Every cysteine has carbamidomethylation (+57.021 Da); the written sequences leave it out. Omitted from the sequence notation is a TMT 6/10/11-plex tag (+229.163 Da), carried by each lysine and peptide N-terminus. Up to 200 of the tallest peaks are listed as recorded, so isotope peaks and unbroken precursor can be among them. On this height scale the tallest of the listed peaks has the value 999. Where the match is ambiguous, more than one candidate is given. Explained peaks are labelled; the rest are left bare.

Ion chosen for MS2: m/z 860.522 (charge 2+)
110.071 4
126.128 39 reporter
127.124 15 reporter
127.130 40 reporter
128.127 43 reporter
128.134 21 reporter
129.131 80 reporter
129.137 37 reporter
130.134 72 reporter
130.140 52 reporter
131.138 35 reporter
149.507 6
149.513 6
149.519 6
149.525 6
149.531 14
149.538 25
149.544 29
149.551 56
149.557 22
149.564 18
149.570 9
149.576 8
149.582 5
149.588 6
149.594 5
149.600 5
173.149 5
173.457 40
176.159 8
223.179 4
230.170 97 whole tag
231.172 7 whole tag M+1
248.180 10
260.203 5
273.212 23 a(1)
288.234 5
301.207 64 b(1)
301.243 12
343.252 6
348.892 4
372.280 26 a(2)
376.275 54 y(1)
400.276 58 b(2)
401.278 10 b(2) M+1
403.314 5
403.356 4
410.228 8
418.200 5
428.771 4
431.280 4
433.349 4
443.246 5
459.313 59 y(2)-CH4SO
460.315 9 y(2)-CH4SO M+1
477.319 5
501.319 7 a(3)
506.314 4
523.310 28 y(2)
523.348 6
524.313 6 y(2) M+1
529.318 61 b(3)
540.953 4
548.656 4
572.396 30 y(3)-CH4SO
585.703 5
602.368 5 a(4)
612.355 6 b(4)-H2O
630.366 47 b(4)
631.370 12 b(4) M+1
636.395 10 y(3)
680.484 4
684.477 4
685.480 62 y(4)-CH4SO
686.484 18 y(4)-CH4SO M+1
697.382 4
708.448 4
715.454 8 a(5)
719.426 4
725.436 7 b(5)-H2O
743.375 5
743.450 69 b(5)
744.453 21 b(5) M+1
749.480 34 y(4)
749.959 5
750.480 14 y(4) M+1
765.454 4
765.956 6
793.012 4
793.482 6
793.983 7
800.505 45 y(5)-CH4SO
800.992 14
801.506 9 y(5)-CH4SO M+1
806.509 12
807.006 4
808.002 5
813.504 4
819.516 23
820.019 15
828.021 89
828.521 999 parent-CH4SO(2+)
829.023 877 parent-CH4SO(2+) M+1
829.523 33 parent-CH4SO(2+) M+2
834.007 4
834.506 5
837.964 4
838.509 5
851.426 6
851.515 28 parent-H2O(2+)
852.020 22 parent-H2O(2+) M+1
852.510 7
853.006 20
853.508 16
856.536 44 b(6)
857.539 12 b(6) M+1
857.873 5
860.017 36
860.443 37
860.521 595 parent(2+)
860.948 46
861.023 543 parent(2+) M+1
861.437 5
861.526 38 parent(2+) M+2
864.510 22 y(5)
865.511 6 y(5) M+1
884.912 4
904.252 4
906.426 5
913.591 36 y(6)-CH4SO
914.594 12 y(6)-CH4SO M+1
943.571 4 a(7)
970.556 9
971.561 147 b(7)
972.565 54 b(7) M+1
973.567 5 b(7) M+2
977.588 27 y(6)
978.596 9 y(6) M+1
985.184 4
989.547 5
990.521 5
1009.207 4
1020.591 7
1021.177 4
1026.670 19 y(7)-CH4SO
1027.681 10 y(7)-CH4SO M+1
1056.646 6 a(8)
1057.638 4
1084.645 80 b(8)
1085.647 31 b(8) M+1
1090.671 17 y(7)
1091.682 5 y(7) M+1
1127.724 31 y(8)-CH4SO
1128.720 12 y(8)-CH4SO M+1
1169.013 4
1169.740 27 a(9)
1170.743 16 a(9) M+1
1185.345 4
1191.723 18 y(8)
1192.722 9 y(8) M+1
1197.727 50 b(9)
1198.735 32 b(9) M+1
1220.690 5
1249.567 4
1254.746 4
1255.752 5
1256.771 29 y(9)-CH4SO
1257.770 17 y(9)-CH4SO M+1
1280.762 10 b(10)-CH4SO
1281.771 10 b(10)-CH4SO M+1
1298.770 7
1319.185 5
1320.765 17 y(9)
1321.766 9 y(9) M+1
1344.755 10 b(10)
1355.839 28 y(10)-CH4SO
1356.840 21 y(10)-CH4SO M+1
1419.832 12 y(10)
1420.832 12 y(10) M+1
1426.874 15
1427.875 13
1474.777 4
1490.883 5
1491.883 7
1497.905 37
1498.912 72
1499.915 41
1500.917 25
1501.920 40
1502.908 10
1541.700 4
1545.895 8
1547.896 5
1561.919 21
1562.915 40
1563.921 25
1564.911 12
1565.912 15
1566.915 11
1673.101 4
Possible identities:
* AVETLLDLIM[+15.9949]K (99%)
Theoretical neutral mass: 1719.0258 Da
Intensity explained: 80%
From protein: Ras-related protein Rab-27B (RAB27B, O00194)
Location: 173-183

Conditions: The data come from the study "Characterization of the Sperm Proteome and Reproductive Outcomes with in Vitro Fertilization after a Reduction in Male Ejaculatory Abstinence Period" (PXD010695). This one is from Homo sapiens. Experimental condition: material: sperm from semen; clinical group: normal. Digest: trypsin. Fragmentation was carried out by HCD, with Orbitrap Fusion as the instrument.